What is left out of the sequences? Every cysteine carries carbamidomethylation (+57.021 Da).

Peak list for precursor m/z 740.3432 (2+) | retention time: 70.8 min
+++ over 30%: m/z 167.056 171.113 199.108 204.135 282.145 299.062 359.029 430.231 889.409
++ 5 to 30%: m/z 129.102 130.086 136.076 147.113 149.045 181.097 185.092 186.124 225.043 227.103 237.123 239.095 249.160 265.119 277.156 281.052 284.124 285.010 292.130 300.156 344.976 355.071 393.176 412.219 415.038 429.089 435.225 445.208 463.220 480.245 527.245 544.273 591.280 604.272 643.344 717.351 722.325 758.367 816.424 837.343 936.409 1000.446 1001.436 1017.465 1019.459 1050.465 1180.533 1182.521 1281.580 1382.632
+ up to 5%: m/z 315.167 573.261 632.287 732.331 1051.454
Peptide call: PTTYQMDVNPEGK [99%]
Monoisotopic mass: 1478.6711 Da | Mass error: +0.5 ppm | Matched intensity: 65% | Bonds covered: 11 of 12 | Protein's organism: Homo sapiens | Order not shown by the fragments: P10-E11
Peak assignments:
y1: 147.113
y2: 204.135
y4: 430.231
y5: 544.273
y6: 643.344
y7: 758.367
y8: 889.409
y8^2: 445.208
y9: 1017.465
y10: 1180.533
y11: 1281.580
y12: 1382.632
b2: 199.108
b3: 300.156
b4: 463.220
b5: 591.280
b6: 722.325
b7: 837.343
b8: 936.409
b9: 1050.465
y1-H2O: 129.102
y1-NH3: 130.086
y2-H2O: 186.124
y3-H2O: 315.167
y4-H2O: 412.219
y5-NH3: 527.245
y9-NH3: 1000.446
y11-H2O^2: 632.287
b2-H2O: 181.097
b3-H2O: 282.145
b5-H2O: 573.261
a2: 171.113
a4: 435.225
int. PE: 227.103
int. TY-CO: 237.123
int. TY: 265.119
int. PEG: 284.124
int. YQ: 292.130
int. TYQ: 393.176
imm(Y): 136.076

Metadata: The sample was prepared from Homo sapiens. Affinity purification–mass spectrometry of EGFR was used to profile the phosphorylation, ubiquitination and interactome of wild-type and endocytosis-defective EGFR variants. Cells expressing each variant were left untreated or stimulated with EGF (at 37 °C or 4 °C) or the stress agent anisomycin, in triplicate, with parental cells as an immunoprecipitation background control. Ions fragmented via HCD.